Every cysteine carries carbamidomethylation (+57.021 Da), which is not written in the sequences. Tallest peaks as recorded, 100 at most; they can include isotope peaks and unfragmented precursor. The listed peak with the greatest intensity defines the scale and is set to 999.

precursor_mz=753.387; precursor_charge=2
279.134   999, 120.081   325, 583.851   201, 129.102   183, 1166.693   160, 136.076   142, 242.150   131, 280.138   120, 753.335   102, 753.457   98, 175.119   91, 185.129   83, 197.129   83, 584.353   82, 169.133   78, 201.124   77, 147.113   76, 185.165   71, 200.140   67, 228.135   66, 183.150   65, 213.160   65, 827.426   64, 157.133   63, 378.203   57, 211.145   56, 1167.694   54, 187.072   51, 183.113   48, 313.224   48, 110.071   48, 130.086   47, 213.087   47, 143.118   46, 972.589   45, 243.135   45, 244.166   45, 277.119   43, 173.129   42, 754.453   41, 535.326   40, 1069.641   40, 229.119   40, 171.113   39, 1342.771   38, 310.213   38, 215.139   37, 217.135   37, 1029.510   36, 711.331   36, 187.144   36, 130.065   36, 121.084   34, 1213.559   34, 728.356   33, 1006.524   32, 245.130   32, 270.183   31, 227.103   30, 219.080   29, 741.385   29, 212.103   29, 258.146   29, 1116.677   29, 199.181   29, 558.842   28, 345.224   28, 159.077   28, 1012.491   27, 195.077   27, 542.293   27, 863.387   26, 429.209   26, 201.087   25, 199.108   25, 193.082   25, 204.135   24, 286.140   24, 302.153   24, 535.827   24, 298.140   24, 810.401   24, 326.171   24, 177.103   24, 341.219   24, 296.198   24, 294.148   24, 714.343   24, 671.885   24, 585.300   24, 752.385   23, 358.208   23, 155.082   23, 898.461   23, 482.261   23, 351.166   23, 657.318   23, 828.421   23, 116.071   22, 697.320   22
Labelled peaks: y2 +PY 279.134, y3 +V 378.203, b4 429.209, b5 +L 542.293, b6 +D 657.318, b7 +G 714.343, b8 +I 827.426, b10 +MA 1029.510, b7-NH3 697.320, b8-NH3 810.401, internal-AVV 270.183, internal-LDG 286.140, internal-VVP 296.198, internal-GIM 302.153, Imm-Y 136.076, y2 isotope 280.138
Sequence: VSNQLDGIMAVVPY
Est. probability: 99%
Elemental formula: C67H108N16O21S | Matched intensity: 28% | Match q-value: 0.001 | Organism: Dehalobacter restrictus | Precursor neutral mass: 1504.759 Da | Cleavage: one end was not made by the enzyme | Order not fixed by the main ion series: V1-Q4, M9-A10, P13-Y14

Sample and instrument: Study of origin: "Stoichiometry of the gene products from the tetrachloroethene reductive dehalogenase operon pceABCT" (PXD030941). Sample organism: Dehalobacter restrictus. Digestion was done with trypsin. MS2 spectra: HCD, acquired on Orbitrap Exploris 480.